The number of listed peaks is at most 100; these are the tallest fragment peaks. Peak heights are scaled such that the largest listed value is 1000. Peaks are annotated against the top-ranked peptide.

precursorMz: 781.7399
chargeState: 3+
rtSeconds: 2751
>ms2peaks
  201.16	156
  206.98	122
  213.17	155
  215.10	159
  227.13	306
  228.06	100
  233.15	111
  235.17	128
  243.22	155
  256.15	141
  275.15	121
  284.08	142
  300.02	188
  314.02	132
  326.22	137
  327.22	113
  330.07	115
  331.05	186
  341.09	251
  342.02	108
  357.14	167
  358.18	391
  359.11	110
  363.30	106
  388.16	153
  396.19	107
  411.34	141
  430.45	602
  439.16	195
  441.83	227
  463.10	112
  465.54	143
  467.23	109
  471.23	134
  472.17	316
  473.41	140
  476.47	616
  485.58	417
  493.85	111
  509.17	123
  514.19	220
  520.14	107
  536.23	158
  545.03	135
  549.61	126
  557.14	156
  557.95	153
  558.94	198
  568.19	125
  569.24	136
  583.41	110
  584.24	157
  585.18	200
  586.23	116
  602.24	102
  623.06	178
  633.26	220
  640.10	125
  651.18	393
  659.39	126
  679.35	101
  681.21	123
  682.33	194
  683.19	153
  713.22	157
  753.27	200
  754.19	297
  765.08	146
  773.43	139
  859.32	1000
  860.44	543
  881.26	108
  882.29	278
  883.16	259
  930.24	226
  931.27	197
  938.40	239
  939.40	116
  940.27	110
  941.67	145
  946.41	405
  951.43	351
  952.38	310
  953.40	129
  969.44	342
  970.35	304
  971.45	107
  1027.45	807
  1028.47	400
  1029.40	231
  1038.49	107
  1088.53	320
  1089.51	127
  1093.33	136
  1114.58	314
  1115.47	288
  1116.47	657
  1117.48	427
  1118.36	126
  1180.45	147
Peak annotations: 275.15 = y2 | 388.16 = y3 | 633.26 = y5 | 859.32 = y7 | 1027.45 = y9 | 1114.58 = y10 | 357.14 = b3 | 682.33 = b6 | 753.27 = b7 | 441.83 = b8²⁺ | 969.44 = b9 | 1116.47 = b10 | 558.94 = b10²⁺ | 951.43 = b9-H2O | 860.44 = y7 13C | 1028.47 = y9 13C | 1117.48 = b10 13C
Top hit: ISRPEVAESFLSPAPENMLQK
Reliability: secure
Monoisotopic mass: 2342.1940 Da
Precursor error: +1.6 ppm
From protein: Polyketide biosynthesis protein PksE (pksE, O34787)
Organism: Bacillus subtilis
Stretches of unproven order: I1-R3, P4-V6, P13-A14, P15-E16, N17-M18, Q20-K21

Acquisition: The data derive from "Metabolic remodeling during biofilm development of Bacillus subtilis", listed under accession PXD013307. The specimen is from Bacillus subtilis subsp. subtilis NCIB 3610 = ATCC 6051 = DSM 10. Sample details: strain: NCIB 3610; material: pellicle biofilm cells; time: 28 h. The peptides come from proteins digested with trypsin. For these spectra the fragmentation method was HCD. Expect fragment mass errors of up to 0.5 m/z.